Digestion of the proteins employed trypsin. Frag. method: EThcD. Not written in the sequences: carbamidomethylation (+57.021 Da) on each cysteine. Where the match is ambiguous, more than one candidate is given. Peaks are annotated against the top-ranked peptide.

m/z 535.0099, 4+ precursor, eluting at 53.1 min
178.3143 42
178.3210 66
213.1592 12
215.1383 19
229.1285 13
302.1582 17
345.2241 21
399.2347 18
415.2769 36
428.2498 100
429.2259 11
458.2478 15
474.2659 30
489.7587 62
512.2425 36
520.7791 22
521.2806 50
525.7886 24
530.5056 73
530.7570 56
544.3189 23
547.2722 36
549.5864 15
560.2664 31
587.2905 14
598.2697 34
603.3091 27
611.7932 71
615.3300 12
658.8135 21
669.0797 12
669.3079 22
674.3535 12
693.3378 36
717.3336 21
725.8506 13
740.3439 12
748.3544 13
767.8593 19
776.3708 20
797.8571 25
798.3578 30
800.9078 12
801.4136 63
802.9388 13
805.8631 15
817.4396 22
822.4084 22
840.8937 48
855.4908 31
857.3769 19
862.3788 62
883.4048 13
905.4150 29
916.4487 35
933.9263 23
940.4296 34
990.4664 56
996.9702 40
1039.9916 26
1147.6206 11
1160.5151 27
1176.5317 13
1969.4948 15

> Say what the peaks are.
y3 +GLR at 345.2241; y4 +E at 474.2659; y5 +E at 603.3091; y5^2 at 302.1582; y7 +LT at 817.4396; y10 +DED at 1176.5317; y12^2 +YR at 748.3544; y13^2 +D at 805.8631; z4 at 458.2478; z5 +E at 587.2905; z7 +LT at 801.4136; z8 +D at 916.4487; z10 +DE at 1160.5151; z11^2 +R at 658.8135; z12^2 +Y at 740.3439; z13^2 +D at 797.8571; z14^2 +E at 862.3788; z15^2 +R at 940.4296; z16^2 +L at 996.9702; b11^2 at 717.3336; b12^2 +T at 767.8593; b12^3 at 512.2425; b14^3 +EE at 598.2697; c3 +QLR at 415.2769; c4 +E at 544.3189; c6 +DY at 822.4084; c7^2 +R at 489.7587; c8^2 +D at 547.2722; c9^2 +E at 611.7932; c10^2 +D at 669.3079; c11^2 +L at 725.8506; c12^2 +T at 776.3708; c13^2 +E at 840.8937; c14^2 +E at 905.4150; c15^2 +G at 933.9263; c16^2 +L at 990.4664; parent-18^4 at 530.5056; parent-17^4 at 530.7570; int LT at 215.1383; int LRE at 399.2347; z13^2 13C at 798.3578

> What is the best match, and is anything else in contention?
QLREDYRDEDLTEEGLR, 0.99

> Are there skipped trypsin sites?
Uncut after R3 and R7; total 2.